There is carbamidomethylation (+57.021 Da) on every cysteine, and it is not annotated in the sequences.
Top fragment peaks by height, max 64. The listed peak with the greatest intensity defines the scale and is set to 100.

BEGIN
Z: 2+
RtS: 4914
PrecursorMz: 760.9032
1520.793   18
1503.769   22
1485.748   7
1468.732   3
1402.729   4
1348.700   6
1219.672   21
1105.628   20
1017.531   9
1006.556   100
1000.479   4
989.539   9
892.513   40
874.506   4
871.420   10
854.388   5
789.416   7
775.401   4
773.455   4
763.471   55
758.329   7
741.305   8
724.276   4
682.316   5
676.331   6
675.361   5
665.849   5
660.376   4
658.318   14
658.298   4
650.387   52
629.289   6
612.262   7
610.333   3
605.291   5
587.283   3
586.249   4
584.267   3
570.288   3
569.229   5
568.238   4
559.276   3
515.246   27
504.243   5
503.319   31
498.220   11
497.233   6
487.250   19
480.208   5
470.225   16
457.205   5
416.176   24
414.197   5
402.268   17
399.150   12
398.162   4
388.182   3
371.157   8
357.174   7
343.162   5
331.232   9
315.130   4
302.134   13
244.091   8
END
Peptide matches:
* TAENVNELFTAIAK (confidence 0.99)
Calculated mass: 1519.7882 Da
Intensity explained: 79%
Source protein: GTP-binding protein ypt5 (ypt5, P36586)
Location: 162-175
Protein's organism: Schizosaccharomyces pombe
Precursor neutral mass: 1519.792 Da
Peaks accounted for: y3 331.23; y4 402.27; y5 503.32; y6 650.39; y7 763.47; y8 892.51; y9 1006.56; y10 1105.63; y11 1219.67; y11 2+ 610.33; y12 1348.70; b3 302.13; b4 416.18; b5 515.25; b6 629.29; b7 758.33; b8 871.42; y8-H2O 874.51; y9-NH3 989.54; y12-H2O 2+ 665.85; y13-NH3 1402.73; b4-H2O 398.16; b4-NH3 399.15; b5-H2O 497.23; b5-NH3 498.22; b6-NH3 612.26; b7-NH3 741.31; b8-NH3 854.39; b9-H2O 1000.48; a4 388.18; a5 487.25; prec 1520.79; EN internal 244.09; AEN internal 315.13; ENV internal 343.16; NEL internal 357.17; AENV internal 414.20; ENVN internal 457.21; NELF internal 504.24

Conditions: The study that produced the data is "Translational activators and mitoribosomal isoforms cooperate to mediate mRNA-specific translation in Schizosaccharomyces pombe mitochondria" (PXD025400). In terms of species, the sample is from Schizosaccharomyces pombe 927. Sample conditions: material: mitochondria; extract: anti-cMyc immunoprecipitate. Protease used: trypsin. Spectrometer: timsTOF Pro.